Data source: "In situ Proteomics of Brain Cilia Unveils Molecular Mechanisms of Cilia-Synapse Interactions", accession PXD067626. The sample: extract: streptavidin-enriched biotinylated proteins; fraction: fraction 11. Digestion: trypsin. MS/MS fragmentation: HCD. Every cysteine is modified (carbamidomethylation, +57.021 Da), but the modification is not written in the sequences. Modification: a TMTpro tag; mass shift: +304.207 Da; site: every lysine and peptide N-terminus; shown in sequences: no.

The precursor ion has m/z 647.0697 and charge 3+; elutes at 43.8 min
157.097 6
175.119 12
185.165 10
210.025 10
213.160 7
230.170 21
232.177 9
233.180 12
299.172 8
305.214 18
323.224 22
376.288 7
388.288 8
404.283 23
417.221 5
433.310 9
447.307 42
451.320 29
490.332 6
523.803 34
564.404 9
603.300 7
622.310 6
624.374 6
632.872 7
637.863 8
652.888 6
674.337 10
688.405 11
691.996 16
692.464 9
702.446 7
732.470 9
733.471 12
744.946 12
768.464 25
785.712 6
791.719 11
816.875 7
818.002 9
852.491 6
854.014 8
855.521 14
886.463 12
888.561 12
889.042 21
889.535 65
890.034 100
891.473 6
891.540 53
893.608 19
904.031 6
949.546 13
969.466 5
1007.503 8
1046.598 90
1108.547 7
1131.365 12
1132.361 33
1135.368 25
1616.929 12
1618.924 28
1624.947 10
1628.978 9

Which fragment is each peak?
305.214 is intact tag | 376.288 is a1 | 404.283 is b1 | 433.310 is a2 | 447.307 is b3²⁺ | 451.320 is y1 | 523.803 is y7²⁺ | 564.404 is y2 | 624.374 is b6²⁺ | 652.888 is b7²⁺ | 688.405 is b8²⁺ | 692.464 is y4 | 744.946 is b9²⁺ | 768.464 is y9²⁺ | 852.491 is y5 | 893.608 is b3 | 949.546 is y6 | 1046.598 is y7

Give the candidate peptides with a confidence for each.
VGKPPCGALK - confident, 99%

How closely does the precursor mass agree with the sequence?
Theoretical m/z = 647.0708, thus error = -1.7 ppm.

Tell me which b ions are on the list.
b1, b3, b6, b7, b8 and b9.

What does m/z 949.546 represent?
That's y6 at m/z 949.546, in other words the last 6 residues (PCGALK), charge 1+.